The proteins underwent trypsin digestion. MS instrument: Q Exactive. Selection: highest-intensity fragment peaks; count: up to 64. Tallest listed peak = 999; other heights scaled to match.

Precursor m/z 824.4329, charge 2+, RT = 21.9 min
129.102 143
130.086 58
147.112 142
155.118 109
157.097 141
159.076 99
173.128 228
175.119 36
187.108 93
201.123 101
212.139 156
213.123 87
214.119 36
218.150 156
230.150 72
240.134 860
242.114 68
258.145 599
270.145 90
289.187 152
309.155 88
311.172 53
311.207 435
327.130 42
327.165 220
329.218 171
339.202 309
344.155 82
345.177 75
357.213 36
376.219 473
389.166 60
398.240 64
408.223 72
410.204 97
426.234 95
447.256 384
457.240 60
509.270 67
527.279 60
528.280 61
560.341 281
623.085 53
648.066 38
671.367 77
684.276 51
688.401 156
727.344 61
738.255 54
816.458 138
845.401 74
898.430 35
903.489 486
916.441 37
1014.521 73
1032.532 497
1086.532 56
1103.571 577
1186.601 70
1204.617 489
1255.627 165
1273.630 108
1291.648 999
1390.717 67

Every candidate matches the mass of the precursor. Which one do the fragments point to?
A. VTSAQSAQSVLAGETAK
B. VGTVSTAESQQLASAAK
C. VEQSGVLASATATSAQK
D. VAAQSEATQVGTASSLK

B, namely VGTVSTAESQQLASAAK.

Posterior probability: 0.99
Peak annotations:
147.112	y(1)
218.150	y(2)
289.187	y(3)
376.219	y(4)
447.256	y(5)
560.341	y(6)
688.401	y(7)
816.458	y(8)
903.489	y(9)
1032.532	y(10)
1103.571	y(11)
1204.617	y(12)
1291.648	y(13)
1390.717	y(14)
157.097	b(2)
258.145	b(3)
357.213	b(4)
130.086	y(1)-NH3
201.123	y(2)-NH3
671.367	y(7)-NH3
1014.521	y(10)-H2O
1186.601	y(12)-H2O
1273.630	y(13)-H2O
240.134	b(3)-H2O
339.202	b(4)-H2O
426.234	b(5)-H2O
527.279	b(6)-H2O
1255.627	b(13)-NH3
129.102	a(2)
230.150	a(3)
329.218	a(4)
159.076	internal GT
187.108	internal VS
344.155	internal SQQ
345.177	internal GTVS
389.166	internal STAE
457.240	internal SQQL